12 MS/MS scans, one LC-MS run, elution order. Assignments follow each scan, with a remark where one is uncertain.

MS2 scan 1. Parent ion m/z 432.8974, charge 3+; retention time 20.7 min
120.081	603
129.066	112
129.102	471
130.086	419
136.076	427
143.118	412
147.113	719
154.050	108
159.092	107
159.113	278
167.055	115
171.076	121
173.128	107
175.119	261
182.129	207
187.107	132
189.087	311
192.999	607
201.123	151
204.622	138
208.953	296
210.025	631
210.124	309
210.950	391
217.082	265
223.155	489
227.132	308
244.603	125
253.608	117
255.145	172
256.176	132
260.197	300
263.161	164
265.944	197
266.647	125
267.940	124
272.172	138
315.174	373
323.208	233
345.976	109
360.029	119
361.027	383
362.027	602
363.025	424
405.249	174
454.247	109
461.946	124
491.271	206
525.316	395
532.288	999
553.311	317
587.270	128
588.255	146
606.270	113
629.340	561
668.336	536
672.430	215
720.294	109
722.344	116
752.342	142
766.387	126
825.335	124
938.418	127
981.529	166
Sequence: VSEGN[Deamidated]HDIALIK
Match probability: 98%
Assignments: y1 +K at 147.113 | y2 +I at 260.197 | y6 at 672.430 | y7 2+ +H at 405.249 | y9 +GN[Deamidated] at 981.529 | y9 2+ at 491.271 | b2 +VS at 187.107 | y1-H2O at 129.102 | y1-NH3 at 130.086 | y8-NH3 2+ at 454.247 | a2 at 159.113

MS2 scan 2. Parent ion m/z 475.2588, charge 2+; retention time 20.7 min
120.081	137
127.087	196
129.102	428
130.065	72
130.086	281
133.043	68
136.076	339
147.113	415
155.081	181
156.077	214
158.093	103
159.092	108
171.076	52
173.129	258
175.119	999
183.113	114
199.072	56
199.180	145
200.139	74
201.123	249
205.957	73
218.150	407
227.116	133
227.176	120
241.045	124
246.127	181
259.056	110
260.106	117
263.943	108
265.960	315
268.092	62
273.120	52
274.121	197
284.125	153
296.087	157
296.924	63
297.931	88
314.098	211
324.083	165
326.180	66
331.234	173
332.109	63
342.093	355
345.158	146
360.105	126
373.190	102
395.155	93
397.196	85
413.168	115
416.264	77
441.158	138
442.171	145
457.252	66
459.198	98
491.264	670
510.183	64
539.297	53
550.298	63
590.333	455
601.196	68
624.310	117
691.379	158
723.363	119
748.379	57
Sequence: GPEVQLVAH
Match probability: 45%
Assignments: y1 +H at 156.077 | y2 +A at 227.116 | y3 +V at 326.180 | b2 +GP at 155.081 | b3 +E at 284.125 | y5-NH3 at 550.298 | a2 at 127.087

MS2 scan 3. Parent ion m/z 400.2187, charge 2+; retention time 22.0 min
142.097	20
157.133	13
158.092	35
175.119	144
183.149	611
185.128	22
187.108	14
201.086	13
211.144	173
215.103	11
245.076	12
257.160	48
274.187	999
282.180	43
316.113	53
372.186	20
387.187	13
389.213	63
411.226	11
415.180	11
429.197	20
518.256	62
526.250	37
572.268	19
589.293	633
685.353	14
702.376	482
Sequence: PLAEDVR
Match probability: 99%
Assignments: y1 +R at 175.119 | y2 +V at 274.187 | y3 +D at 389.213 | y4 +E at 518.256 | y5 +A at 589.293 | y6 +L at 702.376 | b2 +PL at 211.144 | b3 +A at 282.180 | b4 +E at 411.226 | b5 +D at 526.250 | y1-NH3 at 158.092 | y2-NH3 at 257.160 | y3-NH3 at 372.186 | y5-NH3 at 572.268 | y6-NH3 at 685.353 | a2 at 183.149 | internal LA-CO at 157.133 | internal LA at 185.128 | internal DV-CO at 187.108 | internal AE at 201.086 | internal DV at 215.103 | internal ED at 245.076 | internal AED at 316.113 | internal AEDV at 415.180 | internal LAED at 429.197

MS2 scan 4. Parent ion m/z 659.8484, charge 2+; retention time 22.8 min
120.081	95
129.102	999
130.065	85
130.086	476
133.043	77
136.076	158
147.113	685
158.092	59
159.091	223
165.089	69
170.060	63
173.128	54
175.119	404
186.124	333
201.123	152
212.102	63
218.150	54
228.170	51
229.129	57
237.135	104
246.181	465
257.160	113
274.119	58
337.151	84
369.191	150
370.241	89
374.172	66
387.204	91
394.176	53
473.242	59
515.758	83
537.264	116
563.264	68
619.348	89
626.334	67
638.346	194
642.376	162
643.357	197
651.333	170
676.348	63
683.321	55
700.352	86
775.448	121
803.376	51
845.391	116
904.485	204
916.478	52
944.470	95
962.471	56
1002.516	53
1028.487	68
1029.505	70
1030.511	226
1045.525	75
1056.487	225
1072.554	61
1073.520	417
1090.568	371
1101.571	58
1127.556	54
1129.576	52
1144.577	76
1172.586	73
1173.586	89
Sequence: [Carbamyl]-GKWERPFEVK
Match probability: 75%
Alternative assignments: GK[Carbamyl]WERPFEVK [15%]
Assignments (best match): y1 +K at 147.113 | y2 +V at 246.181 | y5 +PFE at 619.348 | y6 +R at 775.448 | y7 +E at 904.485 | y8 +W at 1090.568 | b2 +[Carbamyl]-GK at 229.129 | b5 +WER at 700.352 | b7 +PF at 944.470 | b8 +E at 1073.520 | b8 2+ at 537.264 | b9 +V at 1172.586 | y1-H2O at 129.102 | y1-NH3 at 130.086 | y2-H2O at 228.170 | y8-H2O at 1072.554 | b2-NH3 at 212.102 | b5-NH3 at 683.321 | b8-NH3 at 1056.487 | a7 at 916.478 | a8 at 1045.525 | precursor-NH3 2+ at 651.333 | internal PFE at 374.172 | internal PFEV at 473.242 | imm F at 120.081 | imm W at 159.091 | b9 13C at 1173.586

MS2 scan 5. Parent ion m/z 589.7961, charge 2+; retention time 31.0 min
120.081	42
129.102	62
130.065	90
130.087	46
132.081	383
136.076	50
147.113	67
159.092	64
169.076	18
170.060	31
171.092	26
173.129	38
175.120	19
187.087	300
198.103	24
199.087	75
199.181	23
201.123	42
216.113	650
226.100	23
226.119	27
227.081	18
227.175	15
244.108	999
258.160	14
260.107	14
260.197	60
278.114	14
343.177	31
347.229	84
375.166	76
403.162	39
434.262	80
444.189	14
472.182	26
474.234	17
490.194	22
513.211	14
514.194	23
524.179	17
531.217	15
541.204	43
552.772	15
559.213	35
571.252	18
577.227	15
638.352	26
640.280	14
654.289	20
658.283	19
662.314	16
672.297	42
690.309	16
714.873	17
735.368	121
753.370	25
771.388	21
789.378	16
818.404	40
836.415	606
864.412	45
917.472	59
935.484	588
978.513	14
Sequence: GWVTD[Dehydrated]GFSSLK
Match probability: 85%
Alternative assignments: GWVT[Dehydrated]DGFSSLK [5%]
Assignments (best match): y1 +K at 147.113 | y2 +L at 260.197 | y3 +S at 347.229 | y4 +S at 434.262 | y6 +GF at 638.352 | y7 +D[Dehydrated] at 735.368 | y8 +T at 836.415 | y9 +V at 935.484 | b2 +GW at 244.108 | b3 +V at 343.177 | y1-H2O at 129.102 | y1-NH3 at 130.087 | y8-H2O at 818.404 | y9-H2O at 917.472 | y10-NH3 2+ at 552.772 | b2-H2O at 226.100 | a2 at 216.113 | internal VT-CO at 173.129 | internal VT at 201.123 | internal TD[Dehydrated]GF at 403.162 | imm F at 120.081 | imm W at 159.092

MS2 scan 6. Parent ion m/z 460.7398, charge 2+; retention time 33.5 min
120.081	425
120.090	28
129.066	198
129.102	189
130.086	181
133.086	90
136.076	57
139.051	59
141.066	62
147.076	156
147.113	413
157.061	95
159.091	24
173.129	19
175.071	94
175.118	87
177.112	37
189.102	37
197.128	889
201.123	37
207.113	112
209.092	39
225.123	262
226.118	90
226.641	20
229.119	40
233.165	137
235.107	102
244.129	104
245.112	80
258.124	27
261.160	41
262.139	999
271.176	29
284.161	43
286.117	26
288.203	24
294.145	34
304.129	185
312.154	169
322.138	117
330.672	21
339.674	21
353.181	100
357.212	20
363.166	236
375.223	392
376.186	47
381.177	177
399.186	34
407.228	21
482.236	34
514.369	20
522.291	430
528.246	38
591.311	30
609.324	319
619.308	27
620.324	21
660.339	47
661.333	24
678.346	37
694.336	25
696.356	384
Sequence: [Glu->pyro-Glu]-ELSSFIDK
Match probability: 75%
Assignments: y1 +K at 147.113 | y2 +D at 262.139 | y3 +I at 375.223 | y4 +F at 522.291 | y5 +S at 609.324 | y6 +S at 696.356 | b2 +[Glu->pyro-Glu]-EL at 225.123 | b3 +S at 312.154 | b4 +S at 399.186 | y1-H2O at 129.102 | y1-NH3 at 130.086 | y2-H2O at 244.129 | y2-NH3 at 245.112 | y3-H2O at 357.212 | y5-H2O at 591.311 | y6-H2O at 678.346 | y6-H2O 2+ at 339.674 | b2-H2O at 207.113 | b3-H2O at 294.145 | b4-H2O at 381.177 | b5-H2O at 528.246 | a2 at 197.128 | a3 at 284.161 | internal SS-CO at 147.076 | internal SS-H2O at 157.061 | internal LS-CO at 173.129 | internal SS at 175.071 | internal LS at 201.123 | internal ID at 229.119 | internal FI-CO at 233.165 | internal SF at 235.107 | internal FI at 261.160 | internal SSF-H2O at 304.129 | internal SSF at 322.138 | internal FID at 376.186 | imm F at 120.081

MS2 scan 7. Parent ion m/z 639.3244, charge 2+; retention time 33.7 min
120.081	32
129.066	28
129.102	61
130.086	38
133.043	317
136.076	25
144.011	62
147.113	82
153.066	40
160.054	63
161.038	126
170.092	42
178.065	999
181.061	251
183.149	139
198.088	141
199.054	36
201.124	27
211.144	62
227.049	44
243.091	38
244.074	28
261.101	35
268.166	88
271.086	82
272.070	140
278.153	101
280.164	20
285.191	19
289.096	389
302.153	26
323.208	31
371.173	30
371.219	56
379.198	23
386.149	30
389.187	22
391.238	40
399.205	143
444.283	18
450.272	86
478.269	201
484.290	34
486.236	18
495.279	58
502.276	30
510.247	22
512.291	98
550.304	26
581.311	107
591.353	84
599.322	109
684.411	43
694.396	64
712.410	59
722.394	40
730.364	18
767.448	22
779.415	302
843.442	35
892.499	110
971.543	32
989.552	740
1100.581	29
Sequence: C[Carbamidomethyl]QPLGMISLMK
Match probability: 99%
Assignments: y1 +K at 147.113 | y2 +M at 278.153 | y3 +L at 391.238 | y4 +S at 478.269 | y5 +I at 591.353 | y6 +M at 722.394 | y7 +G at 779.415 | y8 +L at 892.499 | y9 +P at 989.552 | y9 2+ at 495.279 | b2 +C[Carbamidomethyl]Q at 289.096 | b3 +P at 386.149 | y1-H2O at 129.102 | y1-NH3 at 130.086 | y9-H2O at 971.543 | y10-NH3 at 1100.581 | y10-H2O 2+ at 550.304 | b2-H2O at 271.086 | b2-NH3 at 272.070 | a1 at 133.043 | a2 at 261.101 | internal PL-CO at 183.149 | internal IS at 201.124 | internal PL at 211.144 | internal PLG at 268.166 | internal LGM at 302.153 | internal GMIS at 389.187 | internal PLGM at 399.205 | internal PLGMI at 512.291 | internal PLGMIS at 599.322

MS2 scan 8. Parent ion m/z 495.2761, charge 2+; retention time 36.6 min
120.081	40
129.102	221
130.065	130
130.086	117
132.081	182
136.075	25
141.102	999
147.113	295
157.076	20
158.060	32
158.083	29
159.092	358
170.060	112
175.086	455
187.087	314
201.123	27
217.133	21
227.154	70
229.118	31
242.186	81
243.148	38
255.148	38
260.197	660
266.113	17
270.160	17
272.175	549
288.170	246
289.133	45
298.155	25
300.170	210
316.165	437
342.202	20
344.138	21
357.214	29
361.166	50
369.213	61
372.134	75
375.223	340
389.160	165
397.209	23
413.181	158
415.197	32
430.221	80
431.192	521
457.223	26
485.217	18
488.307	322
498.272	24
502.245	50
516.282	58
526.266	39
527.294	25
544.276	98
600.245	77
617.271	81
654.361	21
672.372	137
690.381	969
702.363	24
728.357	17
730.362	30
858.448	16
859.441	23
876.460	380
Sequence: LWW[Oxidation]LDLK
Match probability: 75%
Assignments: y1 +K at 147.113 | y2 +L at 260.197 | y3 +D at 375.223 | y4 +L at 488.307 | y5 +W[Oxidation] at 690.381 | y6 +W at 876.460 | b2 +LW at 300.170 | b3 +W[Oxidation] at 502.245 | b5 +LD at 730.362 | y1-H2O at 129.102 | y1-NH3 at 130.086 | y2-H2O at 242.186 | y3-H2O at 357.214 | y5-H2O at 672.372 | y6-H2O at 858.448 | y6-NH3 at 859.441 | y6-NH3 2+ at 430.221 | a2 at 272.175 | a5 at 702.363 | internal LD-CO at 201.123 | internal LD at 229.118 | internal W[Oxidation]L-CO at 288.170 | internal W[Oxidation]L at 316.165 | internal LDL at 342.202 | internal WW[Oxidation]-CO at 361.166 | internal WW[Oxidation] at 389.160 | internal W[Oxidation]LD at 431.192 | internal W[Oxidation]LDL at 544.276 | internal WW[Oxidation]LD at 617.271 | imm W at 159.092

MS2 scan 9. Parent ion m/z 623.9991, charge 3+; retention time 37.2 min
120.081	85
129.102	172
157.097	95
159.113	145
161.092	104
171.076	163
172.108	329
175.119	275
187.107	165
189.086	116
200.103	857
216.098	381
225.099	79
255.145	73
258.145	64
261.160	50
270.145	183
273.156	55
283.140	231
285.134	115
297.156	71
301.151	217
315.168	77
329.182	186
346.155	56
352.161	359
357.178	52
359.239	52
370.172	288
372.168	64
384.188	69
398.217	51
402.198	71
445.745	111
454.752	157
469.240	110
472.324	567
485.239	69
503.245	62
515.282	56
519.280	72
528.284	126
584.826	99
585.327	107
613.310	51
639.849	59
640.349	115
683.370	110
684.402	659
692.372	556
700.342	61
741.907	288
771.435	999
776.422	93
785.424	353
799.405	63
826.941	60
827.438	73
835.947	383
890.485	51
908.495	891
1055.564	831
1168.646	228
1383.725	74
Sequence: [Carbamyl]-GVTSVSQIFHSPDLAIR
Match probability: 80%
Assignments: y1 +R at 175.119 | y3 +AI at 359.239 | y4 +L at 472.324 | y6 +PD at 684.402 | y7 +S at 771.435 | y8 +H at 908.495 | y8 2+ at 454.752 | y9 +F at 1055.564 | y9 2+ at 528.284 | y10 +I at 1168.646 | y10 2+ at 584.826 | y12 +SQ at 1383.725 | y12 2+ at 692.372 | y13 2+ +V at 741.907 | y14 2+ +S at 785.424 | y15 2+ +T at 835.947 | b2 +[Carbamyl]-GV at 200.103 | b3 +T at 301.151 | y8-H2O at 890.485 | y8-H2O 2+ at 445.745 | y9-H2O 2+ at 519.280 | y11-H2O 2+ at 639.849 | y11-NH3 2+ at 640.349 | y12-H2O 2+ at 683.370 | y14-H2O 2+ at 776.422 | y15-H2O 2+ at 826.941 | y15-NH3 2+ at 827.438 | b3-H2O at 283.140 | b4-H2O at 370.172 | b5-H2O at 469.240 | a2 at 172.108 | a3 at 273.156 | internal SV-CO at 159.113 | internal TS-CO at 161.092 | internal TS-H2O at 171.076 | internal SV at 187.107 | internal TS at 189.086 | internal SQ at 216.098 | internal HS at 225.099 | internal IF at 261.160 | internal FH at 285.134 | internal VSQ-H2O at 297.156 | internal VSQ at 315.168 | internal SQI at 329.182 | internal FHS at 372.168 | internal IFH at 398.217 | internal SVSQ at 402.198 | imm F at 120.081 | y10 2+ 13C at 585.327

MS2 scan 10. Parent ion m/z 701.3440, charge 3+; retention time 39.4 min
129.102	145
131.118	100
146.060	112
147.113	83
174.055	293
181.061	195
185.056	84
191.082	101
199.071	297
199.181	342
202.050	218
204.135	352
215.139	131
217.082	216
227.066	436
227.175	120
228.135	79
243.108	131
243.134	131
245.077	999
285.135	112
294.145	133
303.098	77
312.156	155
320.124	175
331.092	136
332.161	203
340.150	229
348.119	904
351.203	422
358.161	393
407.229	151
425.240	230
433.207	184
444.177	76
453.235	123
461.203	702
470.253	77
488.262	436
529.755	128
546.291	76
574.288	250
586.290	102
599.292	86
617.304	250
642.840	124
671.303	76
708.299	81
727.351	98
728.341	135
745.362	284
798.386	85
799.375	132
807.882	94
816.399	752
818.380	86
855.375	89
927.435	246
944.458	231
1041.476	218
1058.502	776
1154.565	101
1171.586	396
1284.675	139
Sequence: EDLIW[Dioxidation]ELLNQAQEHFGK
Match probability: 90%
Assignments: y1 +K at 147.113 | y2 +G at 204.135 | y3 +F at 351.203 | y4 +H at 488.262 | y5 +E at 617.304 | y6 +Q at 745.362 | y7 +A at 816.399 | y8 +Q at 944.458 | y9 +N at 1058.502 | y9 2+ at 529.755 | y10 +L at 1171.586 | y11 +L at 1284.675 | y11 2+ at 642.840 | b2 +ED at 245.077 | b3 +L at 358.161 | y1-H2O at 129.102 | y4-H2O at 470.253 | y5-H2O at 599.292 | y6-H2O at 727.351 | y6-NH3 at 728.341 | y7-H2O at 798.386 | y7-NH3 at 799.375 | y8-NH3 at 927.435 | y9-NH3 at 1041.476 | y10-NH3 at 1154.565 | y13-NH3 2+ at 807.882 | b2-H2O at 227.066 | b3-H2O at 340.150 | b4-H2O at 453.235 | b5-H2O at 671.303 | a2 at 217.082 | internal LI-CO at 199.181 | internal EL-CO at 215.139 | internal LI at 227.175 | internal LN at 228.135 | internal NQ at 243.108 | internal EL at 243.134 | internal HF at 285.135 | internal W[Dioxidation]E-CO at 320.124 | internal IW[Dioxidation] at 332.161 | internal W[Dioxidation]E at 348.119 | internal IW[Dioxidation]E at 461.203 | internal LIW[Dioxidation]E at 574.288

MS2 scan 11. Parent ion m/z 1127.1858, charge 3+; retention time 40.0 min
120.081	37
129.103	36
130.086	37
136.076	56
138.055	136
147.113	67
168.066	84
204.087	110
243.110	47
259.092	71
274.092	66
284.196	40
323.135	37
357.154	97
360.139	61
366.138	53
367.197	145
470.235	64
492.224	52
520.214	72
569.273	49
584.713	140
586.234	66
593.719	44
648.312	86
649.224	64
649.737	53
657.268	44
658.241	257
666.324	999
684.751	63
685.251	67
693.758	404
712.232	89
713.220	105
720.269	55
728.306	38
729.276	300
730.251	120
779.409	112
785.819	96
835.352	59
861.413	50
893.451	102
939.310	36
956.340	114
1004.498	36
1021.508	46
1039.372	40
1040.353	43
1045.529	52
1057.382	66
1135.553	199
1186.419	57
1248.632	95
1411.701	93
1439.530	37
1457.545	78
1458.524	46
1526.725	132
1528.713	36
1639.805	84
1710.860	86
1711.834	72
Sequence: QPNC[Carbamidomethyl]DDPETEEAALVAIDYINQNLPW[Oxidation]GYK
Match probability: 90%
Assignments: y1 +K at 147.113 | y3 +GY at 367.197 | y4 +W[Oxidation] at 569.273 | y5 +P at 666.324 | y6 +L at 779.409 | y7 +N at 893.451 | y8 +Q at 1021.508 | y9 +N at 1135.553 | y10 +I at 1248.632 | y11 +Y at 1411.701 | y12 +D at 1526.725 | y13 +I at 1639.805 | y14 +A at 1710.860 | b6 at 730.251 | b8 +PE at 956.340 | b9 +T at 1057.382 | b10 +E at 1186.419 | b13 +EAA at 1457.545 | y1-H2O at 129.103 | y1-NH3 at 130.086 | b3-NH3 at 323.135 | b6-H2O at 712.232 | b6-NH3 at 713.220 | b8-NH3 at 939.310 | b9-H2O at 1039.372 | b9-NH3 at 1040.353 | b13-H2O at 1439.530 | internal NQ at 243.110 | internal EE at 259.092 | internal ALV at 284.196 | internal NQN at 357.154 | internal ETE at 360.139 | internal INQN at 470.235 | internal PETEE at 586.234 | internal PETEEA at 657.268 | imm Y at 136.076

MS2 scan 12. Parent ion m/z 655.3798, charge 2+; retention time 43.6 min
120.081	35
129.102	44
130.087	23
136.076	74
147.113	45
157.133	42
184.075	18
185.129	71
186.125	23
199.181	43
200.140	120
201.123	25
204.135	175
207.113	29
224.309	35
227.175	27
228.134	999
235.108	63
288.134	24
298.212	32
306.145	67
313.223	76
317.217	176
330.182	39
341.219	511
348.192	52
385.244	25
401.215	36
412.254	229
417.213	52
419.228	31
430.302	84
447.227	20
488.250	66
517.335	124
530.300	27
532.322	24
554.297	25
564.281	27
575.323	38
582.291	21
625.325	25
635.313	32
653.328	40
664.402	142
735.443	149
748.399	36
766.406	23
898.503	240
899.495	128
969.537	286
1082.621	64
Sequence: [Carbamyl]-ALLAYAFSLLGK
Match probability: 90%
Assignments: y1 +K at 147.113 | y2 +G at 204.135 | y3 +L at 317.217 | y4 +L at 430.302 | y5 +S at 517.335 | y6 +F at 664.402 | y7 +A at 735.443 | y8 +Y at 898.503 | y9 +A at 969.537 | y10 +L at 1082.621 | b2 +[Carbamyl]-AL at 228.134 | b3 +L at 341.219 | b4 +A at 412.254 | b5 +Y at 575.323 | y1-H2O at 129.102 | y1-NH3 at 130.087 | y2-H2O at 186.125 | a2 at 200.140 | a3 at 313.223 | internal LA-CO at 157.133 | internal LA at 185.129 | internal LL-CO at 199.181 | internal SL at 201.123 | internal AY-CO at 207.113 | internal LL at 227.175 | internal AY at 235.108 | internal LLA at 298.212 | internal AYA at 306.145 | internal LAY at 348.192 | internal LAYA at 419.228 | imm F at 120.081 | imm Y at 136.076

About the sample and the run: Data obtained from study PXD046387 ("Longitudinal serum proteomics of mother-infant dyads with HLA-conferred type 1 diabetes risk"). Sampled organism(s): Homo sapiens. The sample: material: serum; clinical group: HLA-conferred type 1 diabetes risk; time: time of delivery. enzyme=trypsin. Instrument: Q Exactive HF (fragmentation by HCD).